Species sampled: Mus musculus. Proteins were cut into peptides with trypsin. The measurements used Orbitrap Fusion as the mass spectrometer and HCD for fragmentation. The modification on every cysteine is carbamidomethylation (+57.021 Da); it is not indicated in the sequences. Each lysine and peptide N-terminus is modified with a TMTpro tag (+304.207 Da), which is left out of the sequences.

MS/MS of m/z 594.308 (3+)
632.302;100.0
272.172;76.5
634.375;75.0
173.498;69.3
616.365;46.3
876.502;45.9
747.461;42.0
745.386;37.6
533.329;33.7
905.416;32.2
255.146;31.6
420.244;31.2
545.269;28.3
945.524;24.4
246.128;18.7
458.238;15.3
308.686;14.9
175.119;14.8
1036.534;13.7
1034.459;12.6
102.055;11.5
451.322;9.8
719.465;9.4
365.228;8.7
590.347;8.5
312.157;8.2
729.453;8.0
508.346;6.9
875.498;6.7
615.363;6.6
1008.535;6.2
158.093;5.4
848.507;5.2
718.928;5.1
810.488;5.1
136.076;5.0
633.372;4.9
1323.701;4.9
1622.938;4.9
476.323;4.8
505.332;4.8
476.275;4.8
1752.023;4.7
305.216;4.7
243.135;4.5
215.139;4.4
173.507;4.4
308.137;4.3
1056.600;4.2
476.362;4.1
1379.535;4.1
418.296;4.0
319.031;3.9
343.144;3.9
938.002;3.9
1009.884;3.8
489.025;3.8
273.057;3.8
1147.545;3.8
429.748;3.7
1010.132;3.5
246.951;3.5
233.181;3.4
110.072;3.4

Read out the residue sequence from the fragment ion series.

The neutral mass is 1779.902 Da for the 3+ precursor at m/z 594.308.

y series from the C-terminal end, starting value H2O + H+ (19.018):
y1 175.119: +156.101 = R
y2 272.172: +97.053 = P
y? 458.238: +186.066 = a gap that may be W, or A + D, or E + G (this step gives no order)
y? 545.269: +87.031 = S
y? 632.302: +87.033 = S
y? 745.386: +113.084 = L/I
y? 905.416: +160.030 = C(+57.02)
y? 1034.459: +129.043 = E
y? 1147.545: +113.086 = L/I
The gap from the last y ion to the whole peptide (MH+) is 633.36, which corresponds to residues left unassigned

b series read N-terminus first; origin at a proton (1.007):
b1 420.244: +419.237 = D with the terminal +304.21
b2 533.329: +113.085 = L/I
b3 634.375: +101.046 = T
b4 747.461: +113.086 = L/I
b5 876.502: +129.041 = E
b6 1036.534: +160.032 = C(+57.02)

The steps fix DLTLECLSS(186.066 Da)PR, where a mass stands for residues that they leave open. L is written for L/I.

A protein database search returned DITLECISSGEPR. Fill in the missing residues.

186.066 = GE (calculated 186.064)
Its calculated mass is 1779.900 Da, and the precursor gives 1779.902.

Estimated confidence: very high
Annotation: 102.055 -> Imm-E, 158.093 -> y1-NH3, 175.119 -> y1, 215.139 -> IT internal, 243.135 -> LE internal, 255.146 -> y2-NH3, 272.172 -> y2, 305.216 -> tag ion, 420.244 -> b1, 458.238 -> y4, 505.332 -> a2, 533.329 -> b2, 545.269 -> y5, 616.365 -> b3-H2O, 632.302 -> y6, 634.375 -> b3, 719.465 -> a4, 729.453 -> b4-H2O, 745.386 -> y7, 747.461 -> b4, 848.507 -> a5, 876.502 -> b5, 905.416 -> y8, 1008.535 -> a6, 1034.459 -> y9, 1036.534 -> b6, 1147.545 -> y10